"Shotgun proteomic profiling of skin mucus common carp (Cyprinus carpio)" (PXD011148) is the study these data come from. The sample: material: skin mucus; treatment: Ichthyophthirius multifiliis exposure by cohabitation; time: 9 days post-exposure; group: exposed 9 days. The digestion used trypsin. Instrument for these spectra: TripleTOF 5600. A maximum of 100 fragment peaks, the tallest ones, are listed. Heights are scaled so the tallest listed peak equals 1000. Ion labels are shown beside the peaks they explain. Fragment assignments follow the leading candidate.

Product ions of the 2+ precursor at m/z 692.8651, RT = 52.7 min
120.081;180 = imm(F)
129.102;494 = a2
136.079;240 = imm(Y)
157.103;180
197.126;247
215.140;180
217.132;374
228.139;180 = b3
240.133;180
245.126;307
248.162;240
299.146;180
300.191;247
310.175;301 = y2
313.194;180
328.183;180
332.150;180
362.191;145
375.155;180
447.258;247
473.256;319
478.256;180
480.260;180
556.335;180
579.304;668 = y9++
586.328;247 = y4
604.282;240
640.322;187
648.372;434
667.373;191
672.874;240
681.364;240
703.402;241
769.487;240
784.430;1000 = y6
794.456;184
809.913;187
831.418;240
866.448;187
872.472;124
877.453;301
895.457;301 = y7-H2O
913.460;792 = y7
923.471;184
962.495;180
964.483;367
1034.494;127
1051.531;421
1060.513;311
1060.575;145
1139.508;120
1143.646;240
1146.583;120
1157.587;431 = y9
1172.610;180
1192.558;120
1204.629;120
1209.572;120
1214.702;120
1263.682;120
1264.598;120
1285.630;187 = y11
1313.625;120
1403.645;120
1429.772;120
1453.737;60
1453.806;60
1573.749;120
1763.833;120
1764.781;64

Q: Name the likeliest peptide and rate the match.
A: VGAPFEPTYIYK (99%)

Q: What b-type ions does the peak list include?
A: b3.